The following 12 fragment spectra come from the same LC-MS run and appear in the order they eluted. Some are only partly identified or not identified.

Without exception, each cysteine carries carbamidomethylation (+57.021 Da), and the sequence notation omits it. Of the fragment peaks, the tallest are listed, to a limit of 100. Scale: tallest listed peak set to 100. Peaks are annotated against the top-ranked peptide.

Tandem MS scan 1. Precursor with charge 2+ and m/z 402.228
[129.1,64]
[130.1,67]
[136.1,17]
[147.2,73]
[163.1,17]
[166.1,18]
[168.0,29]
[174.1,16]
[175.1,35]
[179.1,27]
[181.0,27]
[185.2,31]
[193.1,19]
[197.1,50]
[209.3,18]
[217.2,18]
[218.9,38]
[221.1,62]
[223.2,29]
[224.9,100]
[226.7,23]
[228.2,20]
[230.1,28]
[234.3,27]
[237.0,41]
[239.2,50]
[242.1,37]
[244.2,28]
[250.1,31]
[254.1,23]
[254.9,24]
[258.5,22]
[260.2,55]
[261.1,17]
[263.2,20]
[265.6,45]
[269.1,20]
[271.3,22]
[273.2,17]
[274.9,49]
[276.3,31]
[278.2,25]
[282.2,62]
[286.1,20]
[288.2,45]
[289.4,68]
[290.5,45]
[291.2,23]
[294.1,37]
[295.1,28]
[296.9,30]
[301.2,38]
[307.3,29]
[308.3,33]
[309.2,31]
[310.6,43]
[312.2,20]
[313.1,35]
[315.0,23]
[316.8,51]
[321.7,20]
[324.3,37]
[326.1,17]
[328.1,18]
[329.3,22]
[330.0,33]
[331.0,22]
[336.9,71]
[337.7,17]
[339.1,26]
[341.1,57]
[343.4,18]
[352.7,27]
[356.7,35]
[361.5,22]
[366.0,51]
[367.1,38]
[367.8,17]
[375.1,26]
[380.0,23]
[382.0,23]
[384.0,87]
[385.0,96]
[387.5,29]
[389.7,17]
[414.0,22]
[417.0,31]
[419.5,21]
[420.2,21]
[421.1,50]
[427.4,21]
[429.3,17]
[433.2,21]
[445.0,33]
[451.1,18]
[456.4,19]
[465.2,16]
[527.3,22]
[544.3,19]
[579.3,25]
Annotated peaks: no ion series assigned
Suggested sequence: no reliable match
Neutral mass: 802.441 Da

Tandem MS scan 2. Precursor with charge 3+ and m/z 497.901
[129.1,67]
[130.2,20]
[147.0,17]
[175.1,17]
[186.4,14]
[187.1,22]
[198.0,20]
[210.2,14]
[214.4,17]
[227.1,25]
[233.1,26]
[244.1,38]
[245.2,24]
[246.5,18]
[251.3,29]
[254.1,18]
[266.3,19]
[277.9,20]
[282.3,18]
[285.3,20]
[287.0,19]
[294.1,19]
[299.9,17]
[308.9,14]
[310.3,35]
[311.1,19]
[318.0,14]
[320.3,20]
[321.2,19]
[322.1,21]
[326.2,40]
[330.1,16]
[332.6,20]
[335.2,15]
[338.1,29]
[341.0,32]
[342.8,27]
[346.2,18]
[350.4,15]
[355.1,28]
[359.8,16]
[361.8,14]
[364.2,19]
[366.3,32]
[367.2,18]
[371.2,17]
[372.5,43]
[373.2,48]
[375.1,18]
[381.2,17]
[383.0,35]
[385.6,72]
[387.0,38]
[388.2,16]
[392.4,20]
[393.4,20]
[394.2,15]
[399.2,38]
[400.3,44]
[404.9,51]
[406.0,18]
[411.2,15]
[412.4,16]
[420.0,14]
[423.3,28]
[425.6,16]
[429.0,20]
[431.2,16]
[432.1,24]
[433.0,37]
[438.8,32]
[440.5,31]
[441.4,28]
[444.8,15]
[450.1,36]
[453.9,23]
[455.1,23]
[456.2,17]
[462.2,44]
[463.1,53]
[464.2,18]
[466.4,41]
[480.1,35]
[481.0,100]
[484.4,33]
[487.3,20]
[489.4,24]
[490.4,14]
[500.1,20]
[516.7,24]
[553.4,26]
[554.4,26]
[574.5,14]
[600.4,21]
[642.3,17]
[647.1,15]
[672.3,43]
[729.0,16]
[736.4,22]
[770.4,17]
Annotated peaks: no ion series assigned
Suggested sequence: unknown
Neutral mass: 1490.681 Da

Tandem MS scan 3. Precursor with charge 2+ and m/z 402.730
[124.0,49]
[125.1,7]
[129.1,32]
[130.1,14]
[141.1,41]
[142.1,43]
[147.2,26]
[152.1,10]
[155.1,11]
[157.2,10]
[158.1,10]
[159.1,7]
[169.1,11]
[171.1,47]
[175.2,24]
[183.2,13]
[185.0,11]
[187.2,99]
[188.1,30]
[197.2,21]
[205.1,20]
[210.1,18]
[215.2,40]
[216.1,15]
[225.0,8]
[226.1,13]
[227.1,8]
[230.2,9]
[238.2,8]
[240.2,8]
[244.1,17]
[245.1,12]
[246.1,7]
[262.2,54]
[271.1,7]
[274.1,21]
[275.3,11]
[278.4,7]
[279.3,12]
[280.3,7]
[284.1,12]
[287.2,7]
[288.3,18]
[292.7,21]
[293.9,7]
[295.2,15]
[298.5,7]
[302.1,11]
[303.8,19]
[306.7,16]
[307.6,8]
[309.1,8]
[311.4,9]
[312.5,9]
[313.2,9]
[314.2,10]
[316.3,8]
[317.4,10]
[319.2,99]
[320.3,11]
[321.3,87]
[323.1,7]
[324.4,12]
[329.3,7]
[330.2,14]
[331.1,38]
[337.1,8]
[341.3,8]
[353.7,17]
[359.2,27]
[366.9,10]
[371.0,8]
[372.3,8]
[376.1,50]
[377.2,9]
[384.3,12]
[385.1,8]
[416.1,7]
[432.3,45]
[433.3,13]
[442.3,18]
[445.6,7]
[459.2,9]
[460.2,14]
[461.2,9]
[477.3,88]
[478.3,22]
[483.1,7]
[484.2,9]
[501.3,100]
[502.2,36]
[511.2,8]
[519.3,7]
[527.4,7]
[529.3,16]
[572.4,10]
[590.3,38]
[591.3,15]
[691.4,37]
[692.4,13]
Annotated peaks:
ion	m/z
y1	147.2
y2	262.2
y3	376.1
y4	477.3
y5	590.3
y6	691.4
b2	215.2
y1-H2O	129.1
y2-H2O	244.1
y3-NH3	359.2
y4-H2O	459.2
y4-NH3	460.2
b2-H2O	197.2
a2	187.2
y3 iso1	377.2
y4 iso1	478.3
y5 iso1	591.3
y6 iso1	692.4
Suggested sequence: ITITNDK (good, 95%)
Intensity explained: 31%; Backbone bonds with an ion: 6 of 6; Neutral mass: 803.445 Da; Order not fixed by the main ion series: none

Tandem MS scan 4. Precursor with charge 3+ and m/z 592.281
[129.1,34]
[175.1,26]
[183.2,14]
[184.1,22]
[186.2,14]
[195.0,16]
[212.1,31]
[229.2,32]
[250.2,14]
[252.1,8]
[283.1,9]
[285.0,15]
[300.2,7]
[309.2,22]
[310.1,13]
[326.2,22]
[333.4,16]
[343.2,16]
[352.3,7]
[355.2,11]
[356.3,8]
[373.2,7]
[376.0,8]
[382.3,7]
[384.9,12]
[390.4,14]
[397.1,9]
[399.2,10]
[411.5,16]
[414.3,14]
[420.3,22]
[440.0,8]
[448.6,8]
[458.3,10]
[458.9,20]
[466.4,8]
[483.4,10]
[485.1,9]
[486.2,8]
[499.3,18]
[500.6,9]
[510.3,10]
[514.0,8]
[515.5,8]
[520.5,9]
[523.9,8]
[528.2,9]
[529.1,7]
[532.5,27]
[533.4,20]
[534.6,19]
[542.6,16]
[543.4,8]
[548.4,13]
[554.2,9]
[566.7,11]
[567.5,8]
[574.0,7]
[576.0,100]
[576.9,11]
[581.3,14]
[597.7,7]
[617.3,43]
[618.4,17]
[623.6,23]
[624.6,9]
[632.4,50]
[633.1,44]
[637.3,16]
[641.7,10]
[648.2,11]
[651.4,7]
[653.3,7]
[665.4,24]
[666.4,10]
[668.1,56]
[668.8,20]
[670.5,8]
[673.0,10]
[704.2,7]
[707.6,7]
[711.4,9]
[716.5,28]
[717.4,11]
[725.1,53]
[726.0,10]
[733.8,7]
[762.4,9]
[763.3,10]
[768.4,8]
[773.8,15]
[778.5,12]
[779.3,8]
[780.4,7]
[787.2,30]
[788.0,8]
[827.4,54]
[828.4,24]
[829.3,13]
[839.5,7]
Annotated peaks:
ion	m/z
y1	175.1
y4	499.3
y6	763.3
y9++	581.3
b2	229.2
b3	343.2
b4	414.3
y6-H3PO4	665.4
y10-H3PO4++	576.0
y11-H3PO4++	632.4
y12-H3PO4++	668.1
y13-H3PO4++	725.1
b2-NH3	212.1
Suggested sequence: NNNALSFHNPS(ph)PARR (firm, 99%)
Intensity explained: 27%; Backbone bonds with an ion: 7 of 14; From protein: ATPase histone chaperone YTA7 (YTA7, P40340); Taxon: Saccharomyces cerevisiae; Neutral mass: 1773.821 Da; Order not fixed by the main ion series: L5-S6, F7-N9, P10-S11, P12-R14

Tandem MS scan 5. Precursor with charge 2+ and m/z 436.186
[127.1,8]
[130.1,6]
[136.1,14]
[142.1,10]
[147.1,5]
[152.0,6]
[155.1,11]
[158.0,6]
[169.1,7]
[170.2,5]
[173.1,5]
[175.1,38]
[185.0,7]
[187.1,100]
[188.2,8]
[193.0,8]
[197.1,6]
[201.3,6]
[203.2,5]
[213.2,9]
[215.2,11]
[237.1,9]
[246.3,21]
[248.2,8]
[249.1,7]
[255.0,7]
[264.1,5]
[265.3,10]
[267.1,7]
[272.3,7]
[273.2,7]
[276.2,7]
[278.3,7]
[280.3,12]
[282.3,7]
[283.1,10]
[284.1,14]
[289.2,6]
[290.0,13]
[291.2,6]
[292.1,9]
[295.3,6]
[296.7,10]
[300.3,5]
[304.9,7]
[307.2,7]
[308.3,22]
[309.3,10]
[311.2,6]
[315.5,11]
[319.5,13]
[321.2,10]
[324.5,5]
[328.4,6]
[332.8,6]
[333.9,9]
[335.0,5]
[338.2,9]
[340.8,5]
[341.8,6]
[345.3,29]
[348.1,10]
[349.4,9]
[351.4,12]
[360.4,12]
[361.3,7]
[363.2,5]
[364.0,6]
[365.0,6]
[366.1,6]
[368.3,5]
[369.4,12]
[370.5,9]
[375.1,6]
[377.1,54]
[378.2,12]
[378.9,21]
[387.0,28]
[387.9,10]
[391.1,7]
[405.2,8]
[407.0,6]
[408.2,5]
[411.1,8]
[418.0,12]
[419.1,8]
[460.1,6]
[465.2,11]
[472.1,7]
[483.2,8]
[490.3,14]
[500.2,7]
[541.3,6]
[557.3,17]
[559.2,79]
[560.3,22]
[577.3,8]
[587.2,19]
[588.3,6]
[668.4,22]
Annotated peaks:
ion	m/z
y1	175.1
y2	290.0
y3	377.1
y4	490.3
b2	215.2
y5-H3PO4	559.2
b2-H2O	197.1
b3-H3PO4	284.1
b3-H2O	364.0
a2	187.1
y3 iso1	378.2
y5-H3PO4 iso1	560.3
Suggested sequence: DVS(ph)ISDR (good, 95%)
Intensity explained: 32%; Backbone bonds with an ion: 5 of 6; From protein: General negative regulator of transcription subunit 5 (NOT5, Q12514); Taxon: Saccharomyces cerevisiae; Neutral mass: 870.357 Da; Order not fixed by the main ion series: D1-V2

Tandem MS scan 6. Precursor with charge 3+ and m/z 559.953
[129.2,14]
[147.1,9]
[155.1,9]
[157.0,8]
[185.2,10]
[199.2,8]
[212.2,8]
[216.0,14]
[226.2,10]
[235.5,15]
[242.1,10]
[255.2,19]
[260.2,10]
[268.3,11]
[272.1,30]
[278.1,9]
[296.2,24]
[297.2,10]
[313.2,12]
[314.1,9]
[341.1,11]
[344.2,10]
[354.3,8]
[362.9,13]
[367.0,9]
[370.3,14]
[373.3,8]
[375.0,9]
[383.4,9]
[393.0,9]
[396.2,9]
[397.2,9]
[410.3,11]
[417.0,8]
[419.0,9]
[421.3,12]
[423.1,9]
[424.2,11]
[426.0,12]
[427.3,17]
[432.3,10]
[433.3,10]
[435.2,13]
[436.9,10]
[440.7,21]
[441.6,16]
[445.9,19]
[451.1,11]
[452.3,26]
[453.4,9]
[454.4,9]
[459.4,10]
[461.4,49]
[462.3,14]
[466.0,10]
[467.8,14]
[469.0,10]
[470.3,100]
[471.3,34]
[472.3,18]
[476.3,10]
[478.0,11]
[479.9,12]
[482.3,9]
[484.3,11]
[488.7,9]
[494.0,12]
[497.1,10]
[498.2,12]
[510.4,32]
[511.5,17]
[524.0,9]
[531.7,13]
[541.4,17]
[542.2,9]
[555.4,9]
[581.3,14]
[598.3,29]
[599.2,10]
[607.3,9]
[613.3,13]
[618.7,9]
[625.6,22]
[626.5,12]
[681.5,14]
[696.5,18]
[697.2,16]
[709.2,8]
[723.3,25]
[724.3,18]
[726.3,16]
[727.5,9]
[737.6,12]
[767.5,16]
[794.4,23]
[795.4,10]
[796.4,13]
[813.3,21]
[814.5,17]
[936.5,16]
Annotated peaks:
ion	m/z
y2	272.1
y3	373.3
y4	470.3
y5	598.3
y6	726.3
y7	813.3
y11++	618.7
b2	242.1
b6	723.3
b7	794.4
y1-H2O	157.0
y4 iso1	471.3
y5 iso1	599.2
y6 iso1	727.5
b7 iso1	795.4
Suggested sequence: KLSIS(ph)NAASQQPTPR (tentative, 60%); KLS(ph)ISNAASQQPTPR (tentative, 40%)
From protein: Mediator of RNA polymerase II transcription subunit 15 (GAL11, P19659); Taxon: Saccharomyces cerevisiae; Neutral mass: 1676.837 Da

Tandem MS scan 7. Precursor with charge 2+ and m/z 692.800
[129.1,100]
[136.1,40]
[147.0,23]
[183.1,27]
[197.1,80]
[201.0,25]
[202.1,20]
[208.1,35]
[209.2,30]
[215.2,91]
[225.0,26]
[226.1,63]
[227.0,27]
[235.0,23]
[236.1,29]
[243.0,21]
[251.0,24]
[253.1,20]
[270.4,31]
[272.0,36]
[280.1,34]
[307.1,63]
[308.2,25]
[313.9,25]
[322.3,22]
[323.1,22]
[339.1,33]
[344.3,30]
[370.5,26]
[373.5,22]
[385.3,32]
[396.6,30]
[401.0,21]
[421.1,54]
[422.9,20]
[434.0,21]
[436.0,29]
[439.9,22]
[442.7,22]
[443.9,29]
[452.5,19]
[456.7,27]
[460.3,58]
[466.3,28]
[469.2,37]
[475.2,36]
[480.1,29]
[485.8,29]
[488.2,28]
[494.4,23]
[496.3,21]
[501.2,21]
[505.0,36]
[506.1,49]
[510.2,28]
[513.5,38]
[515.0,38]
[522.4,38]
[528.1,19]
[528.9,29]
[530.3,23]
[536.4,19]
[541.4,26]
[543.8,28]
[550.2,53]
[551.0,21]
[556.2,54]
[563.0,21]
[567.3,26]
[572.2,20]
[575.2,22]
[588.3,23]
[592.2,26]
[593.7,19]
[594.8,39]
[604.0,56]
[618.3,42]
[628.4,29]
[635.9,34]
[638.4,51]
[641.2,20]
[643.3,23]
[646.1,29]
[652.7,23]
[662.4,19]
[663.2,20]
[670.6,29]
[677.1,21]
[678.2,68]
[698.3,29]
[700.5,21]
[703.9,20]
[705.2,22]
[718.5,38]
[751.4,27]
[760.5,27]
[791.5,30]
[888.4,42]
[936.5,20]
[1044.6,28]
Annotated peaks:
ion	m/z
y1	147.0
y2	307.1
y3	421.1
y4	550.2
y5	678.2
y6	791.5
y7	888.4
y8++	528.1
y10++	628.4
b2	243.0
y1-H2O	129.1
b2-H2O	225.0
b5-H3PO4	496.3
a2	215.2
y4 iso1	551.0
Suggested sequence: EISS(ph)PLQENCK (fair, 75%); EIS(ph)SPLQENCK (speculative, 20%)
From protein: DNA repair protein XRS2 (XRS2, P33301); Taxon: Saccharomyces cerevisiae; Neutral mass: 1383.585 Da

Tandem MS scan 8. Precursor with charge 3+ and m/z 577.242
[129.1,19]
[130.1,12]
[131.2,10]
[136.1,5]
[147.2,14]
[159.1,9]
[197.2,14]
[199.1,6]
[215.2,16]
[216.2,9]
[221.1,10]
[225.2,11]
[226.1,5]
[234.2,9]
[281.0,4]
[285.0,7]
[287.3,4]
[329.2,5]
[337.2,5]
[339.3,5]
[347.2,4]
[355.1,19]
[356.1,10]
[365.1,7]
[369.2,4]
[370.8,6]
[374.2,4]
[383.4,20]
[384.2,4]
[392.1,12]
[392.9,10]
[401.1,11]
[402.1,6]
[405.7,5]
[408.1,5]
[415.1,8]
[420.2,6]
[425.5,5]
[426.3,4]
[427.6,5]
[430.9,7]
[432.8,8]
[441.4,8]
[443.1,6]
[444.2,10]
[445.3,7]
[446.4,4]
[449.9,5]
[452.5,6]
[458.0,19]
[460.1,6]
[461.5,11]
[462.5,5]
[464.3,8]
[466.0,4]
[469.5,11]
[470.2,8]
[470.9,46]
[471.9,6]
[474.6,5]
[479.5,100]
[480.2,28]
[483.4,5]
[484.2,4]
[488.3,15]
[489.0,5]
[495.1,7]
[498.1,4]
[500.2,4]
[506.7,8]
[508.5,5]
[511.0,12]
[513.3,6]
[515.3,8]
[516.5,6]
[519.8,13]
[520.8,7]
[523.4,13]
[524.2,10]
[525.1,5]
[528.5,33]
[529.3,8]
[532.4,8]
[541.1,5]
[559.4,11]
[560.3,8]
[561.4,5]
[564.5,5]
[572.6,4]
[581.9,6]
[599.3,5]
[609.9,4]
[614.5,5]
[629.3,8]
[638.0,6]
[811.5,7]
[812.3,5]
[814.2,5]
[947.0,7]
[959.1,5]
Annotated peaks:
ion	m/z
y1	147.2
y8++	519.8
b2	215.2
b5	532.4
y1-H2O	129.1
y8-H3PO4++	470.9
b2-H2O	197.2
Suggested sequence: TISETCGKS(ph)MS(ph)QIK (speculative, 15%); TIS(ph)ET(ph)CGKSMSQIK (speculative, 10%); TIS(ph)ETCGKS(ph)MSQIK (speculative, 5%)
Neutral mass: 1728.704 Da

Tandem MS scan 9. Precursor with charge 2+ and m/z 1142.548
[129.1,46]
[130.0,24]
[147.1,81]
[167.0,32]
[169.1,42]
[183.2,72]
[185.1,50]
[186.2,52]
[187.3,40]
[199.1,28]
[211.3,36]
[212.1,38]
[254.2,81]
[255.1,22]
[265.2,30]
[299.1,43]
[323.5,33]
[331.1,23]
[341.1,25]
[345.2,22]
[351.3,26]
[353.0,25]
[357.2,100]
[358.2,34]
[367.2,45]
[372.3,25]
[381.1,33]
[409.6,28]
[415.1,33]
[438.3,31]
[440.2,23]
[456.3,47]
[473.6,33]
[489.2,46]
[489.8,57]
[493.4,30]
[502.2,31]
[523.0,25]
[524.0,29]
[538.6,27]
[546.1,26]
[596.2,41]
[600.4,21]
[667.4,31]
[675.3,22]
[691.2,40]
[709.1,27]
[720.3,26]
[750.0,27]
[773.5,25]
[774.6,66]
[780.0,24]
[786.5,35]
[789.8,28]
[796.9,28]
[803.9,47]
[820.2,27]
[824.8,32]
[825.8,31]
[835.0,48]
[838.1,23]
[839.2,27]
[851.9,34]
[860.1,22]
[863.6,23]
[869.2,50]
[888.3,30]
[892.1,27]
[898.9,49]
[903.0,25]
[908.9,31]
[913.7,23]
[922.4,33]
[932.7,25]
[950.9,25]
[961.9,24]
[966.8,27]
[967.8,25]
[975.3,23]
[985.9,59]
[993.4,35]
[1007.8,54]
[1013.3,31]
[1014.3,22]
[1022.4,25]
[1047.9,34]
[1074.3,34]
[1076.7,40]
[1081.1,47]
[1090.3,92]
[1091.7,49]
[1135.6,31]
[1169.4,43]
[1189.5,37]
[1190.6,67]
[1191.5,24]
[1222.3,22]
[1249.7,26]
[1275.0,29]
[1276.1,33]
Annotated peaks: no ion series assigned
Suggested sequence: unidentified
Neutral mass: 2283.081 Da

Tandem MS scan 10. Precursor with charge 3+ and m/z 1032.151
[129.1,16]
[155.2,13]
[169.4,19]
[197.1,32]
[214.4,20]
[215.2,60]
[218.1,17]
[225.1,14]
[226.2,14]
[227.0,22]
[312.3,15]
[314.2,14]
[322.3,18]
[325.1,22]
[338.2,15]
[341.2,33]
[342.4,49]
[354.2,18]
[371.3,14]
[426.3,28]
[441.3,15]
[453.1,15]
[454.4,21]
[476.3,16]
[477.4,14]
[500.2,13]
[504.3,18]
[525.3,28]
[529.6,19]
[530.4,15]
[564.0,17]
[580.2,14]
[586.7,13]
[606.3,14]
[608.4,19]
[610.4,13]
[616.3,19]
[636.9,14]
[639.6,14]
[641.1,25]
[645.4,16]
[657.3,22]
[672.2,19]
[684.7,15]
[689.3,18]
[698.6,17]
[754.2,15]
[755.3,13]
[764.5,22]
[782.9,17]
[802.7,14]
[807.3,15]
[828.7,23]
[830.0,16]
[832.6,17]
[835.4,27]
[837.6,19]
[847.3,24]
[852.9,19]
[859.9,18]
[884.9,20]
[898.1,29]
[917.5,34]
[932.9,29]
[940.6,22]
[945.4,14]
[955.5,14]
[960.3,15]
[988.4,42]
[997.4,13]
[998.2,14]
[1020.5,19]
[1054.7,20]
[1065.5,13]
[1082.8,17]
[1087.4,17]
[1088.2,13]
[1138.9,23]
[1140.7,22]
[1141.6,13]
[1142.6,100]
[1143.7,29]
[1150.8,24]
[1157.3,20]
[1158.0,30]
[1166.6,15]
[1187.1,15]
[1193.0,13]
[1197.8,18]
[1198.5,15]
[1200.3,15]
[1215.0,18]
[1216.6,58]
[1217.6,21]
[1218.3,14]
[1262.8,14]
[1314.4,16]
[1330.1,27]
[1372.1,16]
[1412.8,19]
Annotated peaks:
ion	m/z
y4	504.3
y6	689.3
y8	917.5
y10	1142.6
b7	764.5
b10	1087.4
b11	1216.6
b13	1412.8
y3-H2O	371.3
b3-H2O	354.2
b4-H2O	441.3
b11-H2O	1198.5
a2	215.2
b10 iso1	1088.2
y10 iso1	1143.7
b11 iso1	1217.6
Suggested sequence: ELESAAYDHAEPVQPEDAPQDIANDELK (good, 90%)
Intensity explained: 23%; Backbone bonds with an ion: 8 of 27; From protein: 3-isopropylmalate dehydratase (LEU1, P07264); Taxon: Saccharomyces cerevisiae; Neutral mass: 3093.431 Da; Order not fixed by the main ion series: E1-Y7, D8-A10, P12-V13, Q14-A18, P19-Q20, D21-I22, A23-N24, D25-K28

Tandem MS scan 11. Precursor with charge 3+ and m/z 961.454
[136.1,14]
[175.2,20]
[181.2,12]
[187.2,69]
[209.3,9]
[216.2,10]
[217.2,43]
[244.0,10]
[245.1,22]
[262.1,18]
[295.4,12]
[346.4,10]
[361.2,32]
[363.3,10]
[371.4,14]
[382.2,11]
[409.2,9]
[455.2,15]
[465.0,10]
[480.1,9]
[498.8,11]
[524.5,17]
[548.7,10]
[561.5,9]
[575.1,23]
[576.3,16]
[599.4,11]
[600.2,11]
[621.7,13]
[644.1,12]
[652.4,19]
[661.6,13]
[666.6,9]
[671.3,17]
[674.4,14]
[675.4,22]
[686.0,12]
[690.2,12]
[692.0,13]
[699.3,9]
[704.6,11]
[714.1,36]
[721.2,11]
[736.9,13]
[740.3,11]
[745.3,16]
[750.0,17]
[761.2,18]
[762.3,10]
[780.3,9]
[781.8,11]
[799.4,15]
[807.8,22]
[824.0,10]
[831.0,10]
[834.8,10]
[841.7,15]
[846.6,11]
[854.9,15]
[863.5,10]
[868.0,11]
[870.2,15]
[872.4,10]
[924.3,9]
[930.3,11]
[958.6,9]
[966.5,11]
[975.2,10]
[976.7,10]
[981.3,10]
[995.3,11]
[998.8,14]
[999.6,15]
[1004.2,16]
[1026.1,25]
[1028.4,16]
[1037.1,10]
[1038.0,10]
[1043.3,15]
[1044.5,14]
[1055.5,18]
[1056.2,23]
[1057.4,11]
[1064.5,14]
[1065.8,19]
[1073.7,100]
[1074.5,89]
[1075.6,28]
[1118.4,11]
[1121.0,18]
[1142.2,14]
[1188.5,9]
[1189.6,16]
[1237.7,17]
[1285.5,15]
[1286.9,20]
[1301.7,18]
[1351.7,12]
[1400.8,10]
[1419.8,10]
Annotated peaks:
ion	m/z
y1	175.2
y2	262.1
y3	361.2
y5	575.1
y6	674.4
y10	1073.7
y11	1188.5
y12	1301.7
b6	675.4
y2-NH3	245.1
a2	187.2
Suggested sequence: TLPFTDDQRS(ph)NPELDPTNSVVDVSR (tentative, 45%); TLPFT(ph)DDQRSNPELDPTNSVVDVSR (speculative, 35%); T(ph)LPFTDDQRSNPELDPTNSVVDVSR (speculative, 15%)
From protein: Glutamine sensor PIB2 (PIB2, P53191); Taxon: Saccharomyces cerevisiae; Neutral mass: 2881.340 Da

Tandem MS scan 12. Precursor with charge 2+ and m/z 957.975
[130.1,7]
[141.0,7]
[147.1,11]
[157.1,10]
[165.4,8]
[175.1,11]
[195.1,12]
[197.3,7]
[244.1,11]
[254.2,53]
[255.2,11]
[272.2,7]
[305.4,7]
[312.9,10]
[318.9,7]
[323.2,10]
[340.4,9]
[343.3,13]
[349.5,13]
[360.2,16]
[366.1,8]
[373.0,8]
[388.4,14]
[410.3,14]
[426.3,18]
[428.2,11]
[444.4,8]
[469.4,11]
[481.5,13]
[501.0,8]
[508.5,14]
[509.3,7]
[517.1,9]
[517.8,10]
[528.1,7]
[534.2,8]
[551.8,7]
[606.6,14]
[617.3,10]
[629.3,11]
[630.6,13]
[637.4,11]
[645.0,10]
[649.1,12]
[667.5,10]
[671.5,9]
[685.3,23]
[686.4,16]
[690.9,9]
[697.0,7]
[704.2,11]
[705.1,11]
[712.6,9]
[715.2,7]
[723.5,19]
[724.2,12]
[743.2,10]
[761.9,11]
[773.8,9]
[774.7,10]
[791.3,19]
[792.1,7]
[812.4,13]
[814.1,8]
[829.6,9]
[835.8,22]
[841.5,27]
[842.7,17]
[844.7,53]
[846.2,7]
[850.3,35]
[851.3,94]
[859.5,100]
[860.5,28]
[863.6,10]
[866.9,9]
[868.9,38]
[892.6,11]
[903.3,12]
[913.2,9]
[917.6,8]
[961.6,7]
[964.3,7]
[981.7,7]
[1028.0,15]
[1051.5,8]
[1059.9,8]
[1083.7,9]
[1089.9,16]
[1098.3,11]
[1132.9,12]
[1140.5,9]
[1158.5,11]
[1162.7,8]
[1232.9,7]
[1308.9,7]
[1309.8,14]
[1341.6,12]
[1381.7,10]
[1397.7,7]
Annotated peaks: no ion series assigned
Suggested sequence: no peptide assigned
Neutral mass: 1913.935 Da

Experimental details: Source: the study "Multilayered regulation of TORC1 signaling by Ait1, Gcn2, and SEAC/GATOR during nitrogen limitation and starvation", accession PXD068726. The origin of the sample is Saccharomyces cerevisiae. The study examines how the TORC1 regulators Ait1, Gcn2 and SEAC/GATOR tune TORC1 signalling in budding yeast as cells shift from glutamine to proline medium and then to complete nitrogen starvation. Phosphoproteomics, with total protein measured from the enrichment flow-through, is compared across mutant strains and nitrogen conditions. Proteins reduced/alkylated (TCEP, iodoacetamide), digested with LysC then trypsin, C18 desalted, phosphopeptides enriched with Ti(IV)-IMAC (flow-through kept for total protein); label-free LC-MS/MS on Orbitrap Fusion Lumos. Proteins were digested with trypsin. Measured on Orbitrap Fusion Lumos. Low-resolution MS/MS; allow 0.5 m/z on fragment masses.